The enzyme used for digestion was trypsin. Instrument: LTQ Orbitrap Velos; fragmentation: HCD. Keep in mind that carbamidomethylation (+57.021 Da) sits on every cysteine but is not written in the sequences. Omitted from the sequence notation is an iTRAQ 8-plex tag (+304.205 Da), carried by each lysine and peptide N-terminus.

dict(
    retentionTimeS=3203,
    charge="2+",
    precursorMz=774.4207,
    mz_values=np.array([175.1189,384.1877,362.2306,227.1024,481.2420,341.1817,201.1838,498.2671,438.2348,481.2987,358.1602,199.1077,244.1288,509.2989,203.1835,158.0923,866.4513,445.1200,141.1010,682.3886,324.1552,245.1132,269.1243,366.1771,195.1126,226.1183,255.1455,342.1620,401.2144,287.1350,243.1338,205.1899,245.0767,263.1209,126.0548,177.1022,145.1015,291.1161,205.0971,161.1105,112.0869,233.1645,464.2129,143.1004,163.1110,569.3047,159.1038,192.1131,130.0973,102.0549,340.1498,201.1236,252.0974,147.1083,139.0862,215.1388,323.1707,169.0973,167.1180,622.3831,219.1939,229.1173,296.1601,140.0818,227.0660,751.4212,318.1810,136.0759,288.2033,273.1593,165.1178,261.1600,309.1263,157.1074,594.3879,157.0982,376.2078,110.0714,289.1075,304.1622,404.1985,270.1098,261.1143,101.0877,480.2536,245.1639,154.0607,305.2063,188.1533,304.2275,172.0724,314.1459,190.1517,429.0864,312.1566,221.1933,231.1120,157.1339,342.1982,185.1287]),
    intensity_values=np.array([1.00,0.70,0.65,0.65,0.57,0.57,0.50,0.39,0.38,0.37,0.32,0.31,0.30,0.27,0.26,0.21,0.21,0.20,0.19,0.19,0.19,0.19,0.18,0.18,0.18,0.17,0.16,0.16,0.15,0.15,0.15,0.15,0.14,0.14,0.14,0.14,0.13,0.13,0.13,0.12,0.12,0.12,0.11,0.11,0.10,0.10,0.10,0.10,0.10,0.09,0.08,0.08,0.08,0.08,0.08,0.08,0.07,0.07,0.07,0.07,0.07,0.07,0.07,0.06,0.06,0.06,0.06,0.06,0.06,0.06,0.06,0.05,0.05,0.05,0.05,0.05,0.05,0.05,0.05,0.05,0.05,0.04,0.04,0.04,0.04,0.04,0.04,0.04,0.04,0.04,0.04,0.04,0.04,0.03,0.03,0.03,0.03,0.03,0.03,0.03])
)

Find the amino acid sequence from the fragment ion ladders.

A neutral mass of 1546.827 Da follows from the precursor at m/z 774.4207 with charge 2+.

y-ion ladder, read starting at the C-terminus, from H2O plus a proton (19.018):
y1 175.1189: +156.1011 = R
y2 304.1622: +129.0433 = E
y3 401.2144: +97.0522 = P
y4 498.2671: +97.0527 = P
y5 569.3047: +71.0376 = A
y6 682.3886: +113.0839 = L/I
Last y -> MH+ (whole peptide): 865.45 = residues not identified by this step

b ladder, read from the N-terminal end, beginning with a proton (1.007):
b1 362.2306: +361.2233 = G with the terminal +304.21
b2 509.2989: +147.0683 = F
b3 622.3831: +113.0842 = L/I
b4 751.4212: +129.0381 = E
b5 866.4513: +115.0301 = D

Match: GFLEDLAPPER, calculated mass 1546.830 Da. The steps do not tell L from I, so the letters chosen there are not shown by the ladders.

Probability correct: 0.99
Assignments: y_1 = 175.1189; y_2 = 304.1622; y_3 = 401.2144; y_4 = 498.2671; y_5 = 569.3047; y_6 = 682.3886; b_1 = 362.2306; b_2 = 509.2989; b_3 = 622.3831; b_4 = 751.4212; b_5 = 866.4513; y_1-H2O = 157.1074; y_1-NH3 = 158.0923; y_2-NH3 = 287.1350; y_3-NH3 = 384.1877; y_4-H2O = 480.2536; y_4-NH3 = 481.2420; a_2 = 481.2987; a_3 = 594.3879; int. PPE = 324.1552; int. LED-H2O = 340.1498; int. LED = 358.1602; immonium E = 102.0549; immonium R-NH3 = 112.0869